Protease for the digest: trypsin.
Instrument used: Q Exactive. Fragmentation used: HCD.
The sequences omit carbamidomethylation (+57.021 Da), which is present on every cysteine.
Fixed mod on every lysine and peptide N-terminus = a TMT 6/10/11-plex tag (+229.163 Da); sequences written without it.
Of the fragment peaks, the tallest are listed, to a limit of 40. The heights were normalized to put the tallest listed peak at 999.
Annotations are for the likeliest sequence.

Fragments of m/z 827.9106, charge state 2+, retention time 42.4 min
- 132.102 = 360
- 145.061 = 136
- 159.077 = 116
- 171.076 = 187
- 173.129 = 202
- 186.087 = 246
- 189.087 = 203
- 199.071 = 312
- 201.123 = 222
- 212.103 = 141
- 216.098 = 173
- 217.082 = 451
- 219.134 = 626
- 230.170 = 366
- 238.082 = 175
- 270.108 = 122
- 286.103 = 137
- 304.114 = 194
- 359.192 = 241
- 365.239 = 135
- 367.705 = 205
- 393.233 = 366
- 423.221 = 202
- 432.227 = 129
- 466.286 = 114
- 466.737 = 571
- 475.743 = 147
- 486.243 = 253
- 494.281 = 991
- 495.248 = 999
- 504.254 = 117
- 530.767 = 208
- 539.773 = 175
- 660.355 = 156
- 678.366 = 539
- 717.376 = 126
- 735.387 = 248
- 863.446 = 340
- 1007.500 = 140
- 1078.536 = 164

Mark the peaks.
y1 = 132.102; y2 = 219.134; b1 = 393.233; b2 = 494.281; b4 = 678.366; b5 = 735.387; b6 = 863.446; b8 = 1007.500; b9 = 1078.536; y2-H2O = 201.123; b4-H2O = 660.355; b5-H2O = 717.376; a1 = 365.239; a2 = 466.286; internal-SG = 145.061; internal-AS = 159.077; internal-GQ = 186.087; internal-SE-CO = 189.087; internal-SE-H2O = 199.071; internal-QS = 216.098; internal-SE = 217.082; internal-SES-H2O = 286.103; internal-SES = 304.114; intact tag = 230.170

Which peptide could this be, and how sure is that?
YTPSGQSGAAASESL (99%)

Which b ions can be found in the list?
b1, b2, b4, b5, b6, b8 and b9.

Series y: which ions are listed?
y1 and y2.

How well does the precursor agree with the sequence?
theoretical_mz=827.9097; error=+1.1 ppm.

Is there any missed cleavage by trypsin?
Zero missed sites.